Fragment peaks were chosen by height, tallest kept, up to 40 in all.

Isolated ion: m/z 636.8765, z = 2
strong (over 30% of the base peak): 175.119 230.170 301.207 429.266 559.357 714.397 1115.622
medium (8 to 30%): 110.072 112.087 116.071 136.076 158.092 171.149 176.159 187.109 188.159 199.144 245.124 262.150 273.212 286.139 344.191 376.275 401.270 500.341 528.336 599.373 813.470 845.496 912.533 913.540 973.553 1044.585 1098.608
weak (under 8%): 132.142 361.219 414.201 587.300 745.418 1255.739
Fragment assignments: 112.09 = imm R-17 | 158.09 = y1-17 | 171.15 = internal VV-28 | 175.12 = y1 | 187.11 = internal VS | 199.14 = internal VV | 230.17 = cleaved tag | 245.12 = y2-17 | 262.15 = y2 | 273.21 = a1 | 286.14 = internal VAD | 301.21 = b1 | 344.19 = y3-17 | 361.22 = y3 | 401.27 = a2 | 414.20 = internal QVAD | 429.27 = b2 | 500.34 = a3 | 528.34 = b3 | 559.36 = y5 | 599.37 = b4 | 714.40 = b5 | 745.42 = y7 | 813.47 = b6 | 912.53 = b7
Call: (+229.16)-AQVADVVVSR (0.99)
PTMs: a TMT 6/10/11-plex tag on the N-terminus; Precursor error: -1.3 ppm; Intensity explained: 77%; Bond coverage: 9 of 9; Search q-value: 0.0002; Measured neutral mass: 1271.738 Da; Residues the ladder does not order: none

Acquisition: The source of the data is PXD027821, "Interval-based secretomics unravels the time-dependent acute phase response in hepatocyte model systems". The analysed material came from Homo sapiens. Conditions of this sample: material: secretome (cell culture supernatant). The proteins had been digested by trypsin. Spectra from Q Exactive.